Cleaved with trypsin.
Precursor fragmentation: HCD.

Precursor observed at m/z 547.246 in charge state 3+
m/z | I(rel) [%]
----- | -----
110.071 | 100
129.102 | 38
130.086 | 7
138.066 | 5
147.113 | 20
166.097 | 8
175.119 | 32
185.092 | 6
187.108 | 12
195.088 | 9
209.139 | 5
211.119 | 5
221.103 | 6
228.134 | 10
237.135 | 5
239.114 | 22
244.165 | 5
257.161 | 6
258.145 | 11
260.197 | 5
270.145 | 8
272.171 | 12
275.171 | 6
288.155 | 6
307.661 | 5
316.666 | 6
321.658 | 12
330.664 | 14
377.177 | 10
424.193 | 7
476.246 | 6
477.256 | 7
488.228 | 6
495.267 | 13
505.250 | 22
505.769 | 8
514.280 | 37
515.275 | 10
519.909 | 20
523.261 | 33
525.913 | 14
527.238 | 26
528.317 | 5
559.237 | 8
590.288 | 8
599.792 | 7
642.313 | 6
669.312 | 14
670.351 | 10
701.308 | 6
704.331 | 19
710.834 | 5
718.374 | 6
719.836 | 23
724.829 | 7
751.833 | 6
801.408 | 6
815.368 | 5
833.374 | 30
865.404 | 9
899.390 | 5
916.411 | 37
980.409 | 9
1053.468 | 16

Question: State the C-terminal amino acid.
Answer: R, arginine.

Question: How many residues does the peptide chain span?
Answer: 15 residues.

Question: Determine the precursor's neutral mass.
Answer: 1638.716 Da, found by subtracting 1.00728 from the m/z and multiplying the difference by 3.

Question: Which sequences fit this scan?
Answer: HTGAGVHM(ox)ENNVSDR - 99%

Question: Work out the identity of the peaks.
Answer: 110.071 imm(H); 916.411 y8-CH4SO; 523.261 b6; 175.119 y1; 833.374 y7; 527.238 y9-CH4SO(2+); 719.836 y14-CH4SO(2+); 505.250 b6-H2O; 239.114 b2; 704.331 y6; 1053.468 y9-CH4SO; 330.664 b7(2+); 525.913 precursor-CH4SO(3+); 669.312 y13-CH4SO(2+); 495.267 a6; 321.658 b7-H2O(2+); 187.108 int. VS; 377.177 y3; 228.134 int. AGV; 980.409 y8; 590.288 y5; 559.237 y9(2+); 424.193 b5; 221.103 b2-H2O; 476.246 y4; 751.833 y14(2+); 701.308 y13(2+); 642.313 b7-H2O; 209.139 int. VH-CO; 211.119 a2; 815.368 y7-H2O; 237.135 int. VH

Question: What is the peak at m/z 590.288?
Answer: The peak at m/z 590.288 is assigned to y5, which represents the last 5 residues (NVSDR), charge 1+.